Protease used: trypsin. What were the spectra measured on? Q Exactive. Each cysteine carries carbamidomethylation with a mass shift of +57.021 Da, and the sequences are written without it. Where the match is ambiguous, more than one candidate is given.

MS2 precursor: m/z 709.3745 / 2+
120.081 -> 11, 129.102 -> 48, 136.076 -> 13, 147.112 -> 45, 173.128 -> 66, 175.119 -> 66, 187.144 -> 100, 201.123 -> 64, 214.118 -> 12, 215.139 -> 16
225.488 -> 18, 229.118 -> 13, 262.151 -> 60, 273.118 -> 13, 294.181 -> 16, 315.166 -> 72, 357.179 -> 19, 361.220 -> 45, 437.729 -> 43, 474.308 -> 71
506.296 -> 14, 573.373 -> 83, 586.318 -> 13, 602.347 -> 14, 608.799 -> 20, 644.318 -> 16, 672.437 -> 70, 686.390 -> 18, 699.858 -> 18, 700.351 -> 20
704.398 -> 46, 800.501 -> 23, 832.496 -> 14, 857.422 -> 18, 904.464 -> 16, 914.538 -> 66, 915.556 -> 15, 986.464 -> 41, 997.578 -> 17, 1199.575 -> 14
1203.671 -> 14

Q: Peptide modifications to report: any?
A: Yes, record oxidation on M4.

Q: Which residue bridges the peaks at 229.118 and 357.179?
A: Delta = 128.061; match: glutamine (Q) (residue mass 128.059).

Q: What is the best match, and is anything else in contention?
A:
- IDQM[Oxidation]NQVVIVSR (prob. 99%)

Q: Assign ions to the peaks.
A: y1 175.119, a2 201.123, b2 229.118, y2 262.151, b3 357.179, y3 361.220, y4 474.308, y5 573.373, y10-H2O(2+) 586.318, y11-NH3(2+) 644.318, y6 672.437, y7 800.501, y8 914.538, y9-CH4SO 997.578

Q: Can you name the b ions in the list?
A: b2 and b3.

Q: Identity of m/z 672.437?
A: Ion: y6. m/z: 672.437. Corresponds to the last 6 residues (VVIVSR), charge 1+.

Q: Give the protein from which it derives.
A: Eukaryotic translation initiation factor 3 subunit M (LOC101255548, A0A3Q7F9C8), residues 348 to 359.